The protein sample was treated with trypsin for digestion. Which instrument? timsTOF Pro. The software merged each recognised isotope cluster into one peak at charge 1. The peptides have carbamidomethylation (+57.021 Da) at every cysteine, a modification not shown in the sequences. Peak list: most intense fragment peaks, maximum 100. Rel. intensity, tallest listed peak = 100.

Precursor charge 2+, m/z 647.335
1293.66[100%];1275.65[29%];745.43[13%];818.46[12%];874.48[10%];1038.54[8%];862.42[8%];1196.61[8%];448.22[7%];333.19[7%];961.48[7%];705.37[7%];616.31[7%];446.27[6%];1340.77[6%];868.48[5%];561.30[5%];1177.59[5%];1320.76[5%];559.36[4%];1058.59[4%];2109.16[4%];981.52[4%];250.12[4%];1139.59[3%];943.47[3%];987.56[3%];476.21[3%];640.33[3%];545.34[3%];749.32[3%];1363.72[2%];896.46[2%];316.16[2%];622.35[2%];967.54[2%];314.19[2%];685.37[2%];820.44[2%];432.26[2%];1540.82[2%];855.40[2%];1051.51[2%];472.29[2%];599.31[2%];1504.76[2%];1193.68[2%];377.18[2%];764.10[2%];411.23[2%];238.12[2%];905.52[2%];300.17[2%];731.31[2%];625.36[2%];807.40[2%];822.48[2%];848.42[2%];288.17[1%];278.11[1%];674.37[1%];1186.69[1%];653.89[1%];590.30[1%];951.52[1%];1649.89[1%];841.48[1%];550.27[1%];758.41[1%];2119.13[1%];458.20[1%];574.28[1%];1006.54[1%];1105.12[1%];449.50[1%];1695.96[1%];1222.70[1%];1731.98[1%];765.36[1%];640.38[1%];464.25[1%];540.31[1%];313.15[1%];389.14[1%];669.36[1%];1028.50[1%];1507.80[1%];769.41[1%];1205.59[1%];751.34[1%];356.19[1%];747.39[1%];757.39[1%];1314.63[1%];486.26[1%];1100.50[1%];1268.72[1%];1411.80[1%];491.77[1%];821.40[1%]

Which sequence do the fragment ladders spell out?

For precursor m/z 647.335 and charge 2+: neutral mass 1292.655 Da.

With water plus a proton (19.018) as the starting point, the y ladder from the C-terminus reads:
y2 333.19: +314.17 = maybe K + W; order not shown
y3 432.26: +99.07 = V
y4 545.34: +113.08 = L/I
y5 705.37: +160.03 = C(+57.02)
y6 818.46: +113.09 = L/I
y7 981.52: +163.06 = Y
y8 1038.54: +57.02 = G
y9 1139.59: +101.05 = T
y10 1196.61: +57.02 = G
Subtract the last y ion from the whole peptide (MH+): 97.05 = P

Reading from the N-terminal end, the b series starts at a proton (1.007):
b ion 313.15: +312.14 = an unread stretch
b ion 476.21: +163.06 = Y
b ion 749.32: +273.11 = maybe C(+57.02) + L/I, or S + W; order not shown
b ion 862.42: +113.10 = L/I
b ion 961.48: +99.06 = V
From the final b ion to the whole peptide (MH+ minus water): 314.17 = maybe K + W; order not shown

Combined: PGTGYLCLV[gap 314.17]. These steps give only the mass of each gap. L is written for L/I.

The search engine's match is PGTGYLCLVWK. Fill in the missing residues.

- WK: calculated 314.174, observed 314.17
Total: 1292.659 Da calculated, 1292.655 Da from the precursor.

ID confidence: 99%
Peak identities: {"b3-H2O": 238.12, "b4": 313.15, "y2-NH3": 316.16, "y2": 333.19, "y3": 432.26, "a5": 448.22, "b5-H2O": 458.20, "b5": 476.21, "y4": 545.34, "YLCL internal": 550.27, "y9-H2O(2+)": 561.30, "y10-NH3(2+)": 590.30, "y5": 705.37, "b7-H2O": 731.31, "b7": 749.32, "y6": 818.46, "b8": 862.42, "b9-H2O": 943.47, "b9": 961.48, "y7": 981.52, "y8": 1038.54, "y9": 1139.59, "y10": 1196.61, "precursor": 1293.66}